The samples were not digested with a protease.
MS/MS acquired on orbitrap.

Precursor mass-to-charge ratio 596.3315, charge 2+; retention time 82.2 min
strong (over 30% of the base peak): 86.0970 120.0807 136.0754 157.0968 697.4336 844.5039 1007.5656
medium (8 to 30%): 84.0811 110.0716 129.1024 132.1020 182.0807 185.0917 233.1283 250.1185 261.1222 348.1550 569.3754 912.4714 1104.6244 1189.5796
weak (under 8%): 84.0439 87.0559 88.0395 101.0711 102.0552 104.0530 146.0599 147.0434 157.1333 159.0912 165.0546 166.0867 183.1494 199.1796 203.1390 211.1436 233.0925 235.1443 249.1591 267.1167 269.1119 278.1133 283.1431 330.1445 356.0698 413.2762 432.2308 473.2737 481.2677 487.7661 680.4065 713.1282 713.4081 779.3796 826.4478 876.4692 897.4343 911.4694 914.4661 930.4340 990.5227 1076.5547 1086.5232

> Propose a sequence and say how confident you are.
SPYFQRPLAL
P(correct): 99%
Other possibilities: none in contention

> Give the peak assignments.
y1 = 132.1020, y2 = 203.1390, y4 = 413.2762, y5 = 569.3754, y6 = 697.4336, y7 = 844.5039, y8 = 1007.5656, y9 = 1104.6244, b2 = 185.0917, b3 = 348.1550, b6 = 779.3796, y6-NH3 = 680.4065, b3-H2O = 330.1445, a2 = 157.0968, internal PL-CO = 183.1494, internal PL = 211.1436, internal PY-CO = 233.1283, internal PY = 261.1222, immonium Q-NH3 = 84.0439, immonium L/I = 86.0970, immonium Q = 101.0711, immonium F = 120.0807, immonium Y = 136.0754

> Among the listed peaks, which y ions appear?
y1, y2, y4, y5, y6, y7, y8 and y9.

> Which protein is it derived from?
Cystathionine gamma-lyase (CTH, P32929), residues 192 to 201.

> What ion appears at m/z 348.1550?
Identity of m/z 348.1550: b3 - the first 3 residues (SPY), charge 1+.

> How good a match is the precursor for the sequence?
That is an error of +3.1 ppm, since the calculated m/z is 596.3297.